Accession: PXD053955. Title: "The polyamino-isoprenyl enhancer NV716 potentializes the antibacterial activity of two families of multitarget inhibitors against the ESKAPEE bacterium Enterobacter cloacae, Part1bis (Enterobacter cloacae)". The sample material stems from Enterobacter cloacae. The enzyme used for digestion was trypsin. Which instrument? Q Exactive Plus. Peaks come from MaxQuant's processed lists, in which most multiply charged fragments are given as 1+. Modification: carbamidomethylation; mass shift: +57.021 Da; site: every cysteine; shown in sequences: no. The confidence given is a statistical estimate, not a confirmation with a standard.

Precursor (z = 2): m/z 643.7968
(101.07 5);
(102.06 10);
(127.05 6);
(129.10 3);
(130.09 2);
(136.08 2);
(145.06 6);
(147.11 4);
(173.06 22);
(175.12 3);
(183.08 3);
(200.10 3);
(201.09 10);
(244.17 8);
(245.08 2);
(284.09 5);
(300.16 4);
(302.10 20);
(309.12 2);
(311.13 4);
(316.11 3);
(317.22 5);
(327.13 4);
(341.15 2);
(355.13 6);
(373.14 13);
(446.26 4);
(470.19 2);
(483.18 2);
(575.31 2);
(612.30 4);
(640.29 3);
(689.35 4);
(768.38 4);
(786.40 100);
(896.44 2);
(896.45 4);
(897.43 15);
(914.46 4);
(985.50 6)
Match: GDEAQPNEEGLK - 0.99
Chemical formula: C52H83N15O23
Calculated mass: 1285.5786 Da
Precursor error: +0.3 ppm
Backbone bonds with an ion: 9 of 11
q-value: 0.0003
Precursor neutral mass: 1285.579 Da
Ions assigned: imm. Q at 101.07 | imm. E at 102.06 | y1-H2O at 129.10 | y1-NH3 at 130.09 | a2 at 145.06 | y1 at 147.11 | b2 at 173.06 | int EA-H2O at 183.08 | int AQ at 200.10 | int EA at 201.09 | int DE at 245.08 | b3-H2O at 284.09 | int EGL at 300.16 | b3 at 302.10 | int DEA at 316.11 | y3 at 317.22 | int PNE at 341.15 | b4-H2O at 355.13 | b4 at 373.14 | y4 at 446.26 | int PNEE at 470.19 | b5-H2O at 483.18 | y5 at 575.31 | int PNEEGL at 640.29 | y6 at 689.35 | y7 at 786.40 | y8-H2O at 896.45 | y8-NH3 at 897.43 | y8 at 914.46 | y9 at 985.50